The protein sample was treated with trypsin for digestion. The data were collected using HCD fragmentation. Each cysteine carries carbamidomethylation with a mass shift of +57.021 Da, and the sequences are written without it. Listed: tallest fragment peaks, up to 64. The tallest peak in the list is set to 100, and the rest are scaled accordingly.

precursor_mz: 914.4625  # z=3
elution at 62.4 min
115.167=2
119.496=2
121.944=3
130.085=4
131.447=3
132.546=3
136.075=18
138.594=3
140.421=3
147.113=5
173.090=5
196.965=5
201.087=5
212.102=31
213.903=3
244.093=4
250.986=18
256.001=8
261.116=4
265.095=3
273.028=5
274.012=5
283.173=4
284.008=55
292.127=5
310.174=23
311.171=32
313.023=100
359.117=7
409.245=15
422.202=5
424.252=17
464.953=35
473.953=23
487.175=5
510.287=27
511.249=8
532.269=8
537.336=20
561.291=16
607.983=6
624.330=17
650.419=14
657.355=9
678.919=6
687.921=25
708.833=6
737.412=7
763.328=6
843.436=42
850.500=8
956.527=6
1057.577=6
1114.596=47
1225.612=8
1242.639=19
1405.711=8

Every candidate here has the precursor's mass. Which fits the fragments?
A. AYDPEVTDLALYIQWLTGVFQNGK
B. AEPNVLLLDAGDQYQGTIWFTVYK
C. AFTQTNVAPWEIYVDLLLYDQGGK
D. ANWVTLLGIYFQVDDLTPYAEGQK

Option: B; peptide: AEPNVLLLDAGDQYQGTIWFTVYK.

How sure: very strong, 99%
Ion assignments: 130.085 [y1-NH3] | 136.075 [Y immonium] | 147.113 [y1] | 173.090 [a2] | 201.087 [b2] | 244.093 [internal-DAG] | 310.174 [y2] | 311.171 [internal-PNV] | 359.117 [internal-DAGD] | 409.245 [y3] | 424.252 [internal-PNVL] | 510.287 [y4] | 511.249 [b5] | 537.336 [internal-PNVLL] | 624.330 [b6] | 650.419 [internal-PNVLLL] | 657.355 [y5] | 737.412 [b7] | 843.436 [y6] | 850.500 [b8] | 956.527 [y7] | 1057.577 [y8] | 1114.596 [y9] | 1225.612 [y10-NH3] | 1242.639 [y10] | 1405.711 [y11]